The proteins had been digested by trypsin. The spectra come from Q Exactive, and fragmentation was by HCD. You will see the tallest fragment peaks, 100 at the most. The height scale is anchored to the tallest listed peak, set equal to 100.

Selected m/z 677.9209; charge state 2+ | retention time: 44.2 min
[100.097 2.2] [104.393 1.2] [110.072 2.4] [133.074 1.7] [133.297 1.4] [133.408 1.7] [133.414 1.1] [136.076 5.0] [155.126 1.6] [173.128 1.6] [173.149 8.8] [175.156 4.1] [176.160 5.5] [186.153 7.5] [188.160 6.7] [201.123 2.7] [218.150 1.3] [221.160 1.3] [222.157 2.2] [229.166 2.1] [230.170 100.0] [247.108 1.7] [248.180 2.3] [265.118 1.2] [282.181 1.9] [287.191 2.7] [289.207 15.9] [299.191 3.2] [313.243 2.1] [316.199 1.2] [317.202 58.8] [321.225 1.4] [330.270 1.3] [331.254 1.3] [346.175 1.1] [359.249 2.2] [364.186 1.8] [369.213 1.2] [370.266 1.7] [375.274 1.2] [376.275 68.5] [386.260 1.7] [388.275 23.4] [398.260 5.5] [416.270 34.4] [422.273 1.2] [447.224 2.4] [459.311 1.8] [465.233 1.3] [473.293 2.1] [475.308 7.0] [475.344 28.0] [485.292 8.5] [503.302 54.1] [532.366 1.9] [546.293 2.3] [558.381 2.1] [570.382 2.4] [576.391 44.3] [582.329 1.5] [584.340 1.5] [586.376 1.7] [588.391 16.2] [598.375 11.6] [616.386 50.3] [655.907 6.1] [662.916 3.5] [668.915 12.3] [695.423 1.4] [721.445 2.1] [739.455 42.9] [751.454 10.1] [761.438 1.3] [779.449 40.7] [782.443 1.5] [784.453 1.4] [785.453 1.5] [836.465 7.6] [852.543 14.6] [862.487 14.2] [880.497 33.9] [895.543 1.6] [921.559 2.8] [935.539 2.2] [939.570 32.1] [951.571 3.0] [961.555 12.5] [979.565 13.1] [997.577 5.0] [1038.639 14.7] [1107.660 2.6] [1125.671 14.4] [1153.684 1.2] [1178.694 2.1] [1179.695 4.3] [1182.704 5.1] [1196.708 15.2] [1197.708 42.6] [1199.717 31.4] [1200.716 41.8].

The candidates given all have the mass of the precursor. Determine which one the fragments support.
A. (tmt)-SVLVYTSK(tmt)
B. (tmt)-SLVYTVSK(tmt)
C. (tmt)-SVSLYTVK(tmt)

C, namely (tmt)-SVSLYTVK(tmt). Matched fragment ions of the b and y series: 6 for A, 4 for B and 14 for C.

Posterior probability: 99%
Explained peaks: tag ion 230.170, y1 376.275, b1 317.202, b3 503.302, b4 616.386, y3 576.391, y4 739.455, b5 779.449, b2 416.270, b6 880.497, y6 939.570, y2 475.344, a2 388.275, a4 588.391, a1 289.207, y7 1038.639, y5 852.543, b6-H2O 862.487, b7 979.565, b7-H2O 961.555, precursor-H2O++ 668.915, b4-H2O 598.375, a5 751.454, b3-H2O 485.292, a3 475.308, b2-H2O 398.260, immonium Y 136.076, a7 951.571, y6-H2O 921.559, int. SL 201.123, y1-NH3 359.249, y4-H2O 721.445, y3-H2O 558.381, int. SLY 364.186, int. YT-H2O 247.108, int. SL-CO 173.128, int. SLYT 465.233, b5-H2O 761.438, int. YT 265.118, int. SLY-H2O 346.175